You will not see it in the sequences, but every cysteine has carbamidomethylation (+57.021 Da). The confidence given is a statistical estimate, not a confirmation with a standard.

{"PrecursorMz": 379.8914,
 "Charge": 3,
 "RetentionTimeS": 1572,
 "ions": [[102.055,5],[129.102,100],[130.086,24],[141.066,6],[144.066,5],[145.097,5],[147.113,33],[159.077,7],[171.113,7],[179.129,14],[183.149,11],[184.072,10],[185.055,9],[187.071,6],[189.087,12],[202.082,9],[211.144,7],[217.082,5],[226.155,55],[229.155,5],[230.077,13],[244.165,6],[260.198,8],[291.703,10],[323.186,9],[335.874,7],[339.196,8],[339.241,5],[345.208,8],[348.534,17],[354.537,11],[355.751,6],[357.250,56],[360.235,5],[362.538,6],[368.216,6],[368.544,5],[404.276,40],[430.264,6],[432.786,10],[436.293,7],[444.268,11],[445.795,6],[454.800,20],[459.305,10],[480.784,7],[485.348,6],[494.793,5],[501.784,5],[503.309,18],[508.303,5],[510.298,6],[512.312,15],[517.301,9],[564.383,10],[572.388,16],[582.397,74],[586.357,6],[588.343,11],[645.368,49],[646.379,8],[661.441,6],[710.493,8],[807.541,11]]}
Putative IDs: {"NDTPKPKPLK": 0.99}
Error: -2.6 ppm
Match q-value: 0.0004
Neutral mass: 1136.652 Da
Order not fixed by the main ion series: none
Labelled peaks: 129.102 y1-H2O | 130.086 y1-NH3 | 147.113 y1 | 179.129 y3++ | 183.149 int(PL-CO) | 189.087 int(DT-CO) | 202.082 a2 | 211.144 int(PL) | 217.082 int(DT) | 226.155 int(PK) | 230.077 b2 | 260.198 y2 | 291.703 y5++ | 339.241 y3-H2O | 355.751 y6++ | 357.250 y3 | 404.276 y7++ | 436.293 int(PKPL) | 445.795 y8-H2O++ | 454.800 y8++ | 485.348 y4 | 503.309 y9-H2O++ | 512.312 y9++ | 582.397 y5 | 661.441 int(PKPKPL) | 710.493 y6 | 807.541 y7

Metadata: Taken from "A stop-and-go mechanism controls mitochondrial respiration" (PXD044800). The analysed material came from Saccharomyces cerevisiae. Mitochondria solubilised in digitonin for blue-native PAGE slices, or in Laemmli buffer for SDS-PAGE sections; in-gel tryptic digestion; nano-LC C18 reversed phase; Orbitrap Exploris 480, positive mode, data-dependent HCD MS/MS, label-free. Recorded for this sample: material: mitochondria. Digestion: trypsin. Mass spectrometer used: Orbitrap Exploris 480.